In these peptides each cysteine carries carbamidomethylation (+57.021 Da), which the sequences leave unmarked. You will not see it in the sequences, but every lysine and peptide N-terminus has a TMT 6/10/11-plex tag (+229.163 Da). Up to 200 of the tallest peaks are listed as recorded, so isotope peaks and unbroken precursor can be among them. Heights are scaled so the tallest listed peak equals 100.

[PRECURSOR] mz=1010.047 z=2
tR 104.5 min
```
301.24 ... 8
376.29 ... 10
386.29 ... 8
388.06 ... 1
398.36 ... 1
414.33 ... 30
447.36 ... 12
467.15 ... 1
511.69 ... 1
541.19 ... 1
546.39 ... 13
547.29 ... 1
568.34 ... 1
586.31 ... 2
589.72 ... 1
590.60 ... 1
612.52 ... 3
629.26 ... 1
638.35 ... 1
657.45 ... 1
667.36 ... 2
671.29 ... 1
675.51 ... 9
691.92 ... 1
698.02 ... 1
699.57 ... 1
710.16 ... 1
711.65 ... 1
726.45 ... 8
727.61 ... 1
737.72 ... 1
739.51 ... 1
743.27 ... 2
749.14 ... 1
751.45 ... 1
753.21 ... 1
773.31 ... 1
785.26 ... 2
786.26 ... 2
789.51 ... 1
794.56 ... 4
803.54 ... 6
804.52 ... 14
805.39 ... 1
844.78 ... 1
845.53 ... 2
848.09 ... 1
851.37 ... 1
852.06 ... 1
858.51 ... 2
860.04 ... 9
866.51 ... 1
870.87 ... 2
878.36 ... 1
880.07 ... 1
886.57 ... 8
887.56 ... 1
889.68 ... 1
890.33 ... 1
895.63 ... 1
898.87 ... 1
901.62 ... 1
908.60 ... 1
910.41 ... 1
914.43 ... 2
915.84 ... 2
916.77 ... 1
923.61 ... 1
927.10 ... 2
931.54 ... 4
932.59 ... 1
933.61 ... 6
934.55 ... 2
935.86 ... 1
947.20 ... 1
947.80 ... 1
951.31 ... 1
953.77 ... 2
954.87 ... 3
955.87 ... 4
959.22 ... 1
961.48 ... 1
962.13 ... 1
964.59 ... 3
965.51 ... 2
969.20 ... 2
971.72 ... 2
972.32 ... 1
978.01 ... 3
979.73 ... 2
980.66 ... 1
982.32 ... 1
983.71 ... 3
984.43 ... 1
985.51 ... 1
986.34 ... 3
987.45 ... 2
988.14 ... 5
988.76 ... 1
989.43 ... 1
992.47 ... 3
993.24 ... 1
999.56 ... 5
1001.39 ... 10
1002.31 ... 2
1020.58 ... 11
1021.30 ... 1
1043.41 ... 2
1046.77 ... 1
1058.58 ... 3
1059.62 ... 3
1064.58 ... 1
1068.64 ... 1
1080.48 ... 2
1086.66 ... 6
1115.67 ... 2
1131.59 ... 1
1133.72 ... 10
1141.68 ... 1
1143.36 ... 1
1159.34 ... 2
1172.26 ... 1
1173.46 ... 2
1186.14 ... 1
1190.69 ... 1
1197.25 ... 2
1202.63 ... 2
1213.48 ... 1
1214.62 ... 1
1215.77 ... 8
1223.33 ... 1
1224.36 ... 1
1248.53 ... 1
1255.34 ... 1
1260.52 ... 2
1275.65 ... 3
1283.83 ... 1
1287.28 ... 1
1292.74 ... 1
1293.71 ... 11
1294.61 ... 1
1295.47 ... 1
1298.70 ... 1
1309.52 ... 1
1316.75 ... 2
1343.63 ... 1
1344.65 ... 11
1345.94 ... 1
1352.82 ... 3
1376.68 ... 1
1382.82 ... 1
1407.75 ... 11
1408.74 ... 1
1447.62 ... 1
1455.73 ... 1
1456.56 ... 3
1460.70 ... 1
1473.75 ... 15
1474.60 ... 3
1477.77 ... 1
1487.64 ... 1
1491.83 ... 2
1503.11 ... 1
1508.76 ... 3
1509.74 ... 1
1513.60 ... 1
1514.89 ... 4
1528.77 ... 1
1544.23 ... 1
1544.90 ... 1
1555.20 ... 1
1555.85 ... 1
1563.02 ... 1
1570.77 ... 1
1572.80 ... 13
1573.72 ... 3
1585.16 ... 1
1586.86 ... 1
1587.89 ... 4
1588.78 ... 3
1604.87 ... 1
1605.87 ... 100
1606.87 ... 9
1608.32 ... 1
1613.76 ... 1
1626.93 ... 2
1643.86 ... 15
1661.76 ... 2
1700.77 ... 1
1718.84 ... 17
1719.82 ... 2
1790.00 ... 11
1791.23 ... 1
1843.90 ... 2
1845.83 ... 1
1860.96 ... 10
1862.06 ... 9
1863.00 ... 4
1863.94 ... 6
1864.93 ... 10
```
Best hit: ALPTNCLSEEEVAK
Match confidence: very strong
Molecular formula: C81[13C]8H149N19[15N]2O29S; Theoretical neutral mass: 2018.0760 Da; Explained intensity: 63%; Protein match: Ataxin-7-like protein 2 (ATXN7L2, Q5T6C5); Protein's organism: Homo sapiens; Precursor neutral mass: 2018.079 Da
Fragment assignments: 301.24 b1+; 376.29 y1+; 386.29 a2+; 414.33 b2+; 447.36 y2+; 546.39 y3+; 547.29 y3+ iso1; 612.52 b4+; 675.51 y4+; 726.45 b5+; 727.61 b5+ iso1; 794.56 y12-H2O++; 803.54 y12++; 804.52 y5+; 805.39 y5+ iso1; 858.51 a6+; 860.04 y13++; 886.57 b6+; 887.56 b6+ iso1; 933.61 y6+; 934.55 y6+ iso1; 999.56 b7+; 1001.39 prec-H2O++; 1020.58 y7+; 1058.58 a8+; 1086.66 b8+; 1115.67 y8-H2O+; 1133.72 y8+; 1215.77 b9+; 1275.65 y9-H2O+; 1293.71 y9+; 1294.61 y9+ iso1; 1344.65 b10+; 1407.75 y10+; 1408.74 y10+ iso1; 1473.75 b11+; 1474.60 b11+ iso1; 1508.76 y11+; 1509.74 y11+ iso1; 1572.80 b12+; 1573.72 b12+ iso1; 1587.89 y12-H2O+; 1605.87 y12+; 1606.87 y12+ iso1; 1643.86 b13+; 1718.84 y13+; 1719.82 y13+ iso1

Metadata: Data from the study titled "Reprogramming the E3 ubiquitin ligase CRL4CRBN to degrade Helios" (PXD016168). The material is from Homo sapiens. Conditions of this sample: run type: fraction series; strain: Jurkat; material: cells; health: T-cell acute lymphoblastic leukemia cell line; time: 4 hours; tmt channels: vehicle (DMSO) x3, ALV1 1 µM, ALV2 1 µM; fraction: 19. Protease used: trypsin. Acquisition: CID on Orbitrap Fusion Lumos. Fragment m/z values are accurate only to about 0.5.